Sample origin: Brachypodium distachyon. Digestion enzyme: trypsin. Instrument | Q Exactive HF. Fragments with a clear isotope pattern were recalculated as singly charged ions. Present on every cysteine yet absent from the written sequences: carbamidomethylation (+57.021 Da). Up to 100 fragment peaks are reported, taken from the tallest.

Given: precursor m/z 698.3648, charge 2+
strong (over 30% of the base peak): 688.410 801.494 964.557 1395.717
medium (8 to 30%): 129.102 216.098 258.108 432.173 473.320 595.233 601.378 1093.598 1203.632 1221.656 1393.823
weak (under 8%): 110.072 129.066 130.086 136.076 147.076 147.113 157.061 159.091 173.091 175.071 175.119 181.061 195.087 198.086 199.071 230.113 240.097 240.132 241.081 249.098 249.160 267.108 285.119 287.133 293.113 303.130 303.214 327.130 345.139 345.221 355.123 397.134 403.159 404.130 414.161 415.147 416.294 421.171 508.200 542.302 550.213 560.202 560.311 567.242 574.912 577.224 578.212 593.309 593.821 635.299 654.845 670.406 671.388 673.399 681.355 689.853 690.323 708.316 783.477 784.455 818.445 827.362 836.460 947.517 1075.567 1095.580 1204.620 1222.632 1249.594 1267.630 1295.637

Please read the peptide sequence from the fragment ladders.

The precursor has m/z 698.3648 and charge 2+, which gives a neutral mass of 1394.715 Da.

y-ion ladder, read starting at the C-terminus, from H2O plus a proton (19.018):
y1 147.113: +128.095 = K
y2 303.214: +156.101 = R
y3 416.294: +113.080 = L/I
y4 473.320: +57.026 = G
y5 601.378: +128.058 = Q
y6 688.410: +87.032 = S
y7 801.494: +113.084 = L/I
y8 964.557: +163.063 = Y
y9 1093.598: +129.041 = E
y10 1221.656: +128.058 = Q
The gap from the last y ion to the whole peptide (MH+) is 174.07, which corresponds to a gap consistent with S + S

Stepping through the b ions from the N-terminus, beginning from a proton (1.007):
b2 175.071: +174.064 = a gap consistent with S + S
b3 303.130: +128.059 = Q
b4 432.173: +129.043 = E
b5 595.233: +163.060 = Y
b6 708.316: +113.083 = L/I

Together the steps give (174.064 Da)QEYLSQGLRK, with each open stretch written as its mass. I and L are not distinguished.

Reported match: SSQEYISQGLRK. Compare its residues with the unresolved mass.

The gap of 174.064 is SS, calculated 174.064.
Whole peptide: calculated 1394.715 Da, measured 1394.715.

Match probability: 0.99
What each peak is: 1395.717 [precursor], 688.410 [y6], 964.557 [y8], 801.494 [y7], 1093.598 [y9], 432.173 [b4], 473.320 [y4], 258.108 [int QE], 1221.656 [y10], 216.098 [int SQ], 595.233 [b5], 129.102 [y1-H2O], 601.378 [y5], 303.130 [b3], 285.119 [b3-H2O], 303.214 [y2], 136.076 [imm(Y)], 689.853 [precursor-NH3^2+], 421.171 [int QEY], 147.076 [a2], 175.071 [b2], 567.242 [a5], 147.113 [y1], 654.845 [y11^2+], 671.388 [y6-NH3], 577.224 [b5-H2O], 414.161 [b4-H2O], 670.406 [y6-H2O], 157.061 [b2-H2O], 240.097 [int QE-H2O], 345.139 [int SQE], 293.113 [int EY], 415.147 [b4-NH3], 230.113 [int QE-CO], 130.086 [y1-NH3], 708.316 [b6], 578.212 [b5-NH3], 403.159 [int QEY-H2O], 327.130 [int SQE-H2O], 198.086 [int SQ-H2O], 416.294 [y3], 508.200 [int SQEY], 783.477 [y7-H2O]